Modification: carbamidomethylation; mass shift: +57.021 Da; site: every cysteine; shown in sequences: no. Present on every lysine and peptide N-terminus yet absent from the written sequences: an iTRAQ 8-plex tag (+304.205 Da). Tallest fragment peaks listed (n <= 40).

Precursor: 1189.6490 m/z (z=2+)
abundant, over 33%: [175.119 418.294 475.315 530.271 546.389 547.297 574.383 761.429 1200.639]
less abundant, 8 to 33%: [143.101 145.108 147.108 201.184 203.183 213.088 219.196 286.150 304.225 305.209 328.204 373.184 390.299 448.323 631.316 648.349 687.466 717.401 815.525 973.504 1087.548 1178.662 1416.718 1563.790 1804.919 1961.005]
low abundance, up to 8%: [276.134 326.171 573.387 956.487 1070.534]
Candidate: LGVIQFTDLNPDLTPFQR, firm, 99%
PTMs: only the fixed ones
Molecular formula: C102[13C]7H172N27[15N]O31
Monoisotopic mass: 2377.2949 Da
Precursor error: -4.8 ppm
Share of listed intensity explained: 86%
Identified fragments:
mz,ion
175.119,y1
213.088,internal PD
276.134,internal QF
286.150,y2-NH3
305.209,whole tag
326.171,internal PDL
373.184,internal PFQ
390.299,a1
418.294,b1
475.315,b2
530.271,y4-NH3
546.389,a3
547.297,y4
574.383,b3
631.316,y5-NH3
648.349,y5
687.466,b4
761.429,y6
815.525,b5
956.487,y8-NH3
973.504,y8
1070.534,y9-NH3
1087.548,y9
1178.662,b8
1200.639,y10
1416.718,y12
1563.790,y13
1804.919,y15
1961.005,y17

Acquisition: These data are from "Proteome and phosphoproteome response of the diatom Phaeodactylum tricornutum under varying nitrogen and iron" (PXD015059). Organism: Phaeodactylum tricornutum. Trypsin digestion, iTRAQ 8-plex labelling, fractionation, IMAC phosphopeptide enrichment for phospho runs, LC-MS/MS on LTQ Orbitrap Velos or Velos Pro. Sample conditions: material: cells. Digest: trypsin. Data were collected on LTQ Orbitrap Velos.